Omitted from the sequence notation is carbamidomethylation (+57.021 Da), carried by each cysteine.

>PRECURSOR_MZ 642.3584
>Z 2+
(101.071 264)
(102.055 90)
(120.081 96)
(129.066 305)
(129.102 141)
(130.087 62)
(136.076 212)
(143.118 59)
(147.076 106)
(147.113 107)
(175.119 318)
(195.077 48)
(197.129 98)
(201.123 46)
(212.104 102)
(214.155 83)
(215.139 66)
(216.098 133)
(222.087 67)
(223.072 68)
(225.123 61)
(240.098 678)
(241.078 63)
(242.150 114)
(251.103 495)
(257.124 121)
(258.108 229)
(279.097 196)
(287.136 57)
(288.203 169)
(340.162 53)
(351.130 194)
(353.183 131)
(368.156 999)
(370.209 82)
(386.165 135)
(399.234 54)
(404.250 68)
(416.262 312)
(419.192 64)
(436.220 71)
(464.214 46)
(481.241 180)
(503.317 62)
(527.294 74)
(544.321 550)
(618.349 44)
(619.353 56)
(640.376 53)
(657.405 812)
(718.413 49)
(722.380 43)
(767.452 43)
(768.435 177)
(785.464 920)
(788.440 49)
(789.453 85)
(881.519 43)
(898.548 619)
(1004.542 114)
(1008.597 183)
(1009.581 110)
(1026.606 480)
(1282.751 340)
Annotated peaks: 175.119: y(1) +R | 288.203: y(2) +L | 416.262: y(3) +Q | 544.321: y(4) +Q | 657.405: y(5) +L | 785.464: y(6) +Q | 898.548: y(7) +L | 1026.606: y(8) +Q | 258.108: b(2) +EQ | 386.165: b(3) +Q | 399.234: y(3)-NH3 | 527.294: y(4)-NH3 | 640.376: y(5)-NH3 | 768.435: y(6)-NH3 | 881.519: y(7)-NH3 | 1009.581: y(8)-NH3 | 240.098: b(2)-H2O | 368.156: b(3)-H2O | 481.241: b(4)-H2O | 722.380: b(6)-H2O | 102.055: a(1) | 214.155: QL-CO internal | 242.150: QL internal | 257.124: QQ internal | 370.209: QQL internal | 101.071: Q immonium
Call: EQQLQLQQLR (confident, 99%)
Theoretical neutral mass: 1282.6993 Da
Neutral mass: 1282.702 Da

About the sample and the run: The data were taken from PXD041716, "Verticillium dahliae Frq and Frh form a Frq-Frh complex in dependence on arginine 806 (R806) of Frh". The material is from Verticillium dahliae JR2. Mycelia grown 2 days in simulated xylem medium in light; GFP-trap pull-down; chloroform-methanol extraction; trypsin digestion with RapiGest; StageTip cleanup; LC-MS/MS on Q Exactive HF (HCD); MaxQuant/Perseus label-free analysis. Conditions of this sample: strain: JR2; material: mycelium; medium: simulated xylem medium; time: 2 days; extract: GFP pull-down eluate. Proteolytic enzyme: trypsin. Spectra from Q Exactive HF. Multiply charged fragments may be listed at their singly charged m/z, since the data were charge-deconvoluted.